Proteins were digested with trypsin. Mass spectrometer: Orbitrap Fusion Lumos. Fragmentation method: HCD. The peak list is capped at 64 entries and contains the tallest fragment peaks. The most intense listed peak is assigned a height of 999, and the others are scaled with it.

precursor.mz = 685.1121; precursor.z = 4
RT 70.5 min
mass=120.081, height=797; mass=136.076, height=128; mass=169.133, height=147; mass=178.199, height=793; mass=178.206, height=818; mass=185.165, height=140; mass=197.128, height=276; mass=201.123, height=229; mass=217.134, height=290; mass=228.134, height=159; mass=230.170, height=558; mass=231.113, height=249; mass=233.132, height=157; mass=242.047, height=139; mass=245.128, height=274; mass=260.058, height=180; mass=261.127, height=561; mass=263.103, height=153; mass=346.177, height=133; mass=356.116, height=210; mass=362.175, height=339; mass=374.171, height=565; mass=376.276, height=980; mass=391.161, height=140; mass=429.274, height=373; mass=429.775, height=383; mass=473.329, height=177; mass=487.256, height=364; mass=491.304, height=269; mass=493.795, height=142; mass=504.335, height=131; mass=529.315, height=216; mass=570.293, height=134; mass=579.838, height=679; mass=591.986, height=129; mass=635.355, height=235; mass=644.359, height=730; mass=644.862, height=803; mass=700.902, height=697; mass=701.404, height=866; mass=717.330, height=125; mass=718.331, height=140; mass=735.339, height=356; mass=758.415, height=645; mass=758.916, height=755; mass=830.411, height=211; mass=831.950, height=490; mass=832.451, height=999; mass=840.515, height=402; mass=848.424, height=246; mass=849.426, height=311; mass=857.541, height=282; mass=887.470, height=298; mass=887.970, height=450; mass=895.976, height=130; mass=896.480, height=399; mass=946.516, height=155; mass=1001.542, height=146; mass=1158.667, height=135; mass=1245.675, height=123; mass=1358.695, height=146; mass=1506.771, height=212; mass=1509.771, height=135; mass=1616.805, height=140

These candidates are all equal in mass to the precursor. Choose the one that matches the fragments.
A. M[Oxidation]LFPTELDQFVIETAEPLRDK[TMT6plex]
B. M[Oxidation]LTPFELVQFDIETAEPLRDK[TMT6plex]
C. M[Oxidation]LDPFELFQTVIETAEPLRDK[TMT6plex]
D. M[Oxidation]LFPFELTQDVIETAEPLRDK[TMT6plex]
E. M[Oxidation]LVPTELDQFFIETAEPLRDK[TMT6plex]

Answer: B
How many b and y ions does each candidate match? 13 for A, 17 for B, 11 for C, 11 for D and 11 for E.

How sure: 99%
Interpreted peaks: Imm-F at 120.08; b2-CH4SO at 197.13; int(PF-CO) at 217.13; int(VQ) at 228.13; cleaved tag at 230.17; a2 at 233.13; int(PF) at 245.13; b2 at 261.13; int(FD) at 263.10; int(TPF) at 346.18; b3 at 362.18; int(PFE) at 374.17; y1 at 376.28; int(QFD) at 391.16; y5^2+ at 429.27; y5^2+ 13C at 429.78; int(PFEL) at 487.26; y2 at 491.30; y6^2+ at 493.80; y7^2+ at 529.32; y8^2+ at 579.84; y9-H2O^2+ at 635.36; y9^2+ at 644.36; y9^2+ 13C at 644.86; y10^2+ at 700.90; y10^2+ 13C at 701.40; b6-H2O at 717.33; b6 at 735.34; y11^2+ at 758.42; y11^2+ 13C at 758.92; b7-H2O at 830.41; y12^2+ at 831.95; y5-NH3 at 840.52; b7 at 848.42; y5 at 857.54; y13-NH3^2+ at 887.47; y13-NH3^2+ 13C at 887.97; y13^2+ at 895.98; y8 at 1158.67